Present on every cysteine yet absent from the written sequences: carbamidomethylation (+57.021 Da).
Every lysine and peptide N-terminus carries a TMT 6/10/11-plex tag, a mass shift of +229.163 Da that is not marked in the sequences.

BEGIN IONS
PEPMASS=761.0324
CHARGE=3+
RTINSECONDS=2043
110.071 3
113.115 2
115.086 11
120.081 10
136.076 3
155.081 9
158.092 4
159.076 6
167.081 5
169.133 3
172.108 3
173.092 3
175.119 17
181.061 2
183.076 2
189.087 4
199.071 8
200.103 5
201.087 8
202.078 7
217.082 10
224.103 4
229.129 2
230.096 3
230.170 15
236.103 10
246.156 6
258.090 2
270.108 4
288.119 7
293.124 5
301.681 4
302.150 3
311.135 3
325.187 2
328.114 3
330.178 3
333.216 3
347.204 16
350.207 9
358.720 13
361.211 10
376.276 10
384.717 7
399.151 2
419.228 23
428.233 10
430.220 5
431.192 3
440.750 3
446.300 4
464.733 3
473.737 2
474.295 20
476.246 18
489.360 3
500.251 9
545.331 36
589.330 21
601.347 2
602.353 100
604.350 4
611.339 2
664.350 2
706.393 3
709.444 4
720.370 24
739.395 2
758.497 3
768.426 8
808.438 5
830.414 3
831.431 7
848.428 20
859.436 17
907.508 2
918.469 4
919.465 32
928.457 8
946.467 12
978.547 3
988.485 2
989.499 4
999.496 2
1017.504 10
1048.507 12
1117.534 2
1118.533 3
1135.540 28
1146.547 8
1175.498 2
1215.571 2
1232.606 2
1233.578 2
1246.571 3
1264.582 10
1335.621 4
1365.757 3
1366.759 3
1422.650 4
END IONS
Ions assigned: y1 +R 175.119 | y2 +A 246.156 | y3 +T 347.204 | y4 +E 476.246 | y5 +L 589.330 | y6 +M 720.370 | y7 +Q 848.428 | y8 +A 919.465 | y9 +E 1048.507 | y10 +S 1135.540 | y11 +E 1264.582 | y12 +A 1335.621 | y13 +S 1422.650 | b1 +M 361.211 | b2 +I 474.295 | b3 +A 545.331 | b4 +G 602.353 | b6 +PC 859.436 | b7 +S 946.467 | b8 +A 1017.504 | b9 +E 1146.547 | b10 +S 1233.578 | y1-NH3 158.092 | y2-NH3 229.129 | y3-NH3 330.178 | y7-H2O 830.414 | y10-H2O 1117.534 | y11-H2O 1246.571 | b7-H2O 928.457 | b8-H2O 999.496 | b10-H2O 1215.571 | a1 333.216 | a2 446.300 | a7 918.469 | internal GP 155.081 | internal SA 159.076 | internal AQ-CO 172.108 | internal TA 173.092 | internal AE-H2O 183.076 | internal ES-CO 189.087 | internal ES-H2O 199.071 | internal AQ 200.103 | internal AE 201.087 | internal ES 217.082 | internal PC-CO 230.096 | internal PC 258.090 | internal SAE-H2O 270.108 | internal SAE 288.119 | intact tag 230.170
Best hit: MIAGPCSAESEAQMLETAR [99%]
Error: +0.1 ppm
Neutral mass: 2280.075 Da
Termini: one end was not made by the enzyme

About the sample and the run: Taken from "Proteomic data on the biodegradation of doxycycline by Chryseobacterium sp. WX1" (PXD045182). The material is from Chryseobacterium sp. P567. Recorded for this sample: strain: WX1; material: cells; time: 24 h; medium: doxycycline degradation medium. Digestion was done with trypsin. Peptides were fragmented with HCD and the spectra were recorded on Orbitrap Exploris 480.